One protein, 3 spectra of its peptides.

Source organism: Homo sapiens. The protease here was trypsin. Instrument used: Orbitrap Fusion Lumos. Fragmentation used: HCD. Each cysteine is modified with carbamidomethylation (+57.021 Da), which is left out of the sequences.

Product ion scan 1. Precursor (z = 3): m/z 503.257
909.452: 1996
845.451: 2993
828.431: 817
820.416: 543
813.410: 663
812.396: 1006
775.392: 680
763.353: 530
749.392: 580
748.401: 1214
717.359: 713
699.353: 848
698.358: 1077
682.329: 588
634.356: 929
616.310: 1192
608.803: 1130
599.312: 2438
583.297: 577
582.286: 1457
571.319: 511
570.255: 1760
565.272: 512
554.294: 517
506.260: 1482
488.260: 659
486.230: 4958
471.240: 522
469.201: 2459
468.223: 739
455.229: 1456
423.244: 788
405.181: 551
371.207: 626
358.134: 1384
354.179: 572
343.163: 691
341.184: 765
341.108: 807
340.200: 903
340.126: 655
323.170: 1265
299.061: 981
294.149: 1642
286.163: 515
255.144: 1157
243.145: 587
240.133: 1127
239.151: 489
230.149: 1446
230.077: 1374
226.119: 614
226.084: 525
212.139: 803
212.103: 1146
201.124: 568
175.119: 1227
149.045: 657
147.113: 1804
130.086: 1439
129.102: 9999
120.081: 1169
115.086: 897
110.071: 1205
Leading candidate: KQNDIPNKFEM[Oxidation]K
P(correct): 99%
Competing matches: none
Fragment assignments: b2-H2O++ at 120.08, y1-H2O at 129.10, y1-NH3 at 130.09, y1 at 147.11, y3++ at 212.10, y2-CH4SO at 230.15, b2-H2O at 239.15, b2-NH3 at 240.13, y2 at 294.15, internal-PNK at 340.20, internal-NDI at 343.16, b3-NH3 at 354.18, internal-QND at 358.13, b3 at 371.21, y3-H2O at 405.18, y7++ at 455.23, b4-H2O at 468.22, b4-NH3 at 469.20, b4 at 486.23, y4-CH4SO at 506.26, y4 at 570.26, a5 at 571.32, b5-NH3 at 582.29, b5 at 599.31, internal-PNKFE at 616.31, y5-CH4SO at 634.36, y5 at 698.36, y6-CH4SO at 748.40, y6 at 812.40, y7-CH4SO at 845.45, y7 at 909.45

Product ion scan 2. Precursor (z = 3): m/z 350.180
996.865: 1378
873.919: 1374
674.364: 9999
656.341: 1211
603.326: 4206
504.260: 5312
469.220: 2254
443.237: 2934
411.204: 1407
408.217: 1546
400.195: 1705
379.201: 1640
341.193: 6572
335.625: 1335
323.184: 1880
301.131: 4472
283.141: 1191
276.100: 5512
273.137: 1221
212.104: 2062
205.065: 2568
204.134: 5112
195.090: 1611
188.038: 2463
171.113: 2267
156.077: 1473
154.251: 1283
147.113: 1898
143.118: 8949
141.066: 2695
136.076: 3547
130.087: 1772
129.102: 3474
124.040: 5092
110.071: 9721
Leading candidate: VAGM[Oxidation]AVYHGK
P(correct): 99%
Competing matches: none
Fragment assignments: Imm-H at 110.07, y1-H2O at 129.10, y1-NH3 at 130.09, Imm-Y at 136.08, a2 at 143.12, y1 at 147.11, b2 at 171.11, internal-HG at 195.09, y2 at 204.13, internal-GM[Oxidation] at 205.07, internal-YH-CO at 273.14, internal-AGM[Oxidation] at 276.10, internal-YH at 301.13, y3-H2O at 323.18, y3 at 341.19, y7-CH4SO++ at 379.20, y7++ at 411.20, y4 at 504.26, y5 at 603.33, y6 at 674.36

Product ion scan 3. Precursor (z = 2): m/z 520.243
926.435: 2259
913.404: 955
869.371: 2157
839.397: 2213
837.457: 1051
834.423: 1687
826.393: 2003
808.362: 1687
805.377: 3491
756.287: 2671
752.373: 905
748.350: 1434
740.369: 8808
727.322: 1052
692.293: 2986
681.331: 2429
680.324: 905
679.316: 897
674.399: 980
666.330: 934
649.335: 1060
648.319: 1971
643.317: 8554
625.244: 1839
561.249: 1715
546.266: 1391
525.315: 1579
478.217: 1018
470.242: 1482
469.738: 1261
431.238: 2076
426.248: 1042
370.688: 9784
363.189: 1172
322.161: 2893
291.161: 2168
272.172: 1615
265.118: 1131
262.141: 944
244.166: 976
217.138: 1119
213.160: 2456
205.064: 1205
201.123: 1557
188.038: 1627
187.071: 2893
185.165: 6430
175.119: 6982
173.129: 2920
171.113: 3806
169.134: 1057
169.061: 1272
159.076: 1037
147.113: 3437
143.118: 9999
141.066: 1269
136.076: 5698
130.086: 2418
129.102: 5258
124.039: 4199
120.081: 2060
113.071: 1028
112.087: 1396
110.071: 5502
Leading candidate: AVLMM[Oxidation]DSEK
P(correct): 90%
Competing matches: AVLM[Oxidation]MDSEK (5%)
These differ only in where the modification sits.
Fragment assignments for the first candidate: y1-H2O at 129.10, y1-NH3 at 130.09, a2 at 143.12, y1 at 147.11, b2 at 171.11, y3 at 363.19, y4 at 478.22, y5-CH4SO at 561.25, y5 at 625.24, y6-CH4SO at 692.29, y6 at 756.29, y7-CH4SO at 805.38, y7 at 869.37
Looks chimeric with: EGIPPDQQR, 2+, precursor 520.26. Ions: y1 at 175.12, b2 at 187.07, y3 at 431.24, y4 at 546.27, y5 at 643.32, y6 at 740.37

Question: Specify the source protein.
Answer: E3 ubiquitin-protein ligase NEDD4 (NEDD4, P46934).

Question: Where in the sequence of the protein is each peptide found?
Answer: KQNDIPNKFEMK (954-965), VAGMAVYHGK (1060-1069), AVLMMDSEK (1230-1238).

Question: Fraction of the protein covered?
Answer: 31 of 1319 residues; coverage 2%.